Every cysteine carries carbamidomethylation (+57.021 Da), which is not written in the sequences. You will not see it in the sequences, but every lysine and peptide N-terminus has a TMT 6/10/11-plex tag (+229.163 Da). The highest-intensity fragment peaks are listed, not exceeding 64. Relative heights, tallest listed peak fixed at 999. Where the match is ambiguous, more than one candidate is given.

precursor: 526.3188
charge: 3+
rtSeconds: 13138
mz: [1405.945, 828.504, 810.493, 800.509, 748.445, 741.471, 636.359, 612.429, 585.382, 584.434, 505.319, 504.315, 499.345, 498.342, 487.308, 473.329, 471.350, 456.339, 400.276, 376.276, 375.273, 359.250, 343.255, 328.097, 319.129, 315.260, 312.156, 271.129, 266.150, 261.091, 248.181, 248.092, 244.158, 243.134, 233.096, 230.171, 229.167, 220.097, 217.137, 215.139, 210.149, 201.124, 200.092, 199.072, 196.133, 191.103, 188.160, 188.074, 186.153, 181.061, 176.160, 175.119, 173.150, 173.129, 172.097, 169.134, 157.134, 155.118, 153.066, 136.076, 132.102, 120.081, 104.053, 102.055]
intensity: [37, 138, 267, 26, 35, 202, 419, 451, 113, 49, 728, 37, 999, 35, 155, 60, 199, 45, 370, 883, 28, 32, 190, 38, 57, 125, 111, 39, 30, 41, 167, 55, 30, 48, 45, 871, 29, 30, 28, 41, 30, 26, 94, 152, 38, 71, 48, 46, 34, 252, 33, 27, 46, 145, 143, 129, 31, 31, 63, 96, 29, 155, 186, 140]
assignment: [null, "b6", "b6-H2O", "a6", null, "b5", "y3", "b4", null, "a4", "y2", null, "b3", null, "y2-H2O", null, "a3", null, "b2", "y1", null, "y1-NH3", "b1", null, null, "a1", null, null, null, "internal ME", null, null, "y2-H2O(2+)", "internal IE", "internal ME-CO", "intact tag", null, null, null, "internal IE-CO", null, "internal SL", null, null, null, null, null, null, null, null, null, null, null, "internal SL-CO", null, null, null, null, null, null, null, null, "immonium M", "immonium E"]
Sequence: IGVIESLMEK (firm)
Modified residues: only the fixed ones
Molecular formula: C65[13C]8H127N13[15N]2O20S
Calculated mass: 1575.9312 Da
Mass error: +2.2 ppm
Share of listed intensity explained: 73%
Stretches of unproven order: none

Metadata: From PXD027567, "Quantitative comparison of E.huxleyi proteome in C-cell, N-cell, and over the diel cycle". Sample: Emiliania huxleyi. Peptides were produced with trypsin as the protease. Spectra were recorded on Q Exactive HF using HCD fragmentation.